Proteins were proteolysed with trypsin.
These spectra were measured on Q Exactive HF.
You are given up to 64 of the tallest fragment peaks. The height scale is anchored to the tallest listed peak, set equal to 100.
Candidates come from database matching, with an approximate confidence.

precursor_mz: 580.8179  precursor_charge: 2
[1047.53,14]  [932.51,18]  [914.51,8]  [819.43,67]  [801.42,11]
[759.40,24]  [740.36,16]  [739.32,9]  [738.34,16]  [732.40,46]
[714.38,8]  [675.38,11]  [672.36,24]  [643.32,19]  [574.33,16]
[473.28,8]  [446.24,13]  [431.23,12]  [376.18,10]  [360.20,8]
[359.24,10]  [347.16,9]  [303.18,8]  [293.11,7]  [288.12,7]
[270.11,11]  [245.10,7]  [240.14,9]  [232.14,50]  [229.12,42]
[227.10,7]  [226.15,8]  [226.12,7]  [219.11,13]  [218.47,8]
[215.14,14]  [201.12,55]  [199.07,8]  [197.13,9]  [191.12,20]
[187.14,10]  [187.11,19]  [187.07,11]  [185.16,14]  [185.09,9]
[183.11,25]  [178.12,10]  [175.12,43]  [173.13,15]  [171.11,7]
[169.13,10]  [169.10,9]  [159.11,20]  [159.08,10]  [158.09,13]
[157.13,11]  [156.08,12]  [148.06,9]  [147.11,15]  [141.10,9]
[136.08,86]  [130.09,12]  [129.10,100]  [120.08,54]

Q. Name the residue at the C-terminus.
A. R (arginine).

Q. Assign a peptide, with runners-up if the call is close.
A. LDLSGTTLQGR, 0.99

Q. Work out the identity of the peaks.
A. 158.09 -> y1-NH3; 175.12 -> y1; 201.12 -> a2; 229.12 -> b2; 232.14 -> y2; 360.20 -> y3; 473.28 -> y4; 574.33 -> y5; 675.38 -> y6; 714.38 -> y7-H2O; 732.40 -> y7; 801.42 -> b8; 819.43 -> y8; 914.51 -> y9-H2O; 932.51 -> y9; 1047.53 -> y10

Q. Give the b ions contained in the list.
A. b2 and b8.

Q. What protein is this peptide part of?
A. Translation initiation factor 4B (Aud_001601, A0A8E0QN85, Aspergillus udagawae), residues 155 to 165; the same sequence is also encoded elsewhere (other genes: 5).

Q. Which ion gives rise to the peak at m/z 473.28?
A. Peak at m/z 473.28, assigned y4: the last 4 residues (LQGR), charge 1+.